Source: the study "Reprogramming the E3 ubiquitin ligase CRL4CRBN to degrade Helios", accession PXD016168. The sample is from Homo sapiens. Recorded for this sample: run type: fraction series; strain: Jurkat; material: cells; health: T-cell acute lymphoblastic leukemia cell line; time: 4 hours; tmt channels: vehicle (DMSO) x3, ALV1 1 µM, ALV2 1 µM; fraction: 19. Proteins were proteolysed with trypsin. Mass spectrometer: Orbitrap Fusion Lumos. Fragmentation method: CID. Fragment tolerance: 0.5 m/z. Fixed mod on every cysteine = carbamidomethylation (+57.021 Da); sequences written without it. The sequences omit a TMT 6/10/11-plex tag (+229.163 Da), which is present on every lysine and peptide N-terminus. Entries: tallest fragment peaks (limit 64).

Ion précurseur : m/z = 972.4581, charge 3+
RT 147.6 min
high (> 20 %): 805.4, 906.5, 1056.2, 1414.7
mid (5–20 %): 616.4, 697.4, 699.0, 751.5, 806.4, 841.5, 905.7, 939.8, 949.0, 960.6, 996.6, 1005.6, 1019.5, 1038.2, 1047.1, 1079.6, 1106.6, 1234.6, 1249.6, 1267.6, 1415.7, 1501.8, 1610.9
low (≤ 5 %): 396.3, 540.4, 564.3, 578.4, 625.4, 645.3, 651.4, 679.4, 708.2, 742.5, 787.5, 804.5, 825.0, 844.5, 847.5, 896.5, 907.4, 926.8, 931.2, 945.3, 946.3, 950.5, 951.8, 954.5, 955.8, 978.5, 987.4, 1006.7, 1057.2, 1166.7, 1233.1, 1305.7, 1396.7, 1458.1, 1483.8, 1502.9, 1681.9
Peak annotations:
564.3	y4
651.4	y5
805.4	y7
906.5	y8
1019.5	y9
1106.6	y10
1234.6	y11
1305.7	y12
1501.8	y14
751.5	y14^2
825.0	y15^2
645.3	b4
847.5	b6
978.5	b7
1079.6	b8
1166.7	b9
1267.6	b10
1414.7	b11
1610.9	b13
1681.9	b14
841.5	b14^2
905.7	b15^2
949.0	b16^2
1005.6	b17^2
1056.2	b18^2
787.5	y7-18
1249.6	b10-18
1396.7	b11-18
896.5	b15-18^2
996.6	b17-18^2
1047.1	b18-18^2
1233.1	b22-18^2
950.5	a7
806.4	y7 M+1
907.4	y8 M+1
1415.7	b11 M+1
1502.9	y14 M+1
Plausible peptides:
1) QESASDMTSTFPVAQSLTPGSMEER: 99%
Precursor error: -0.1 ppm
Intensity explained: 80%
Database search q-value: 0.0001
Protein's organism: Homo sapiens
Precursor neutral mass: 2914.352 Da
Residues whose order the peaks leave open: Q1-A4, S5-D6, P12-V13, P19-G20, M22-R25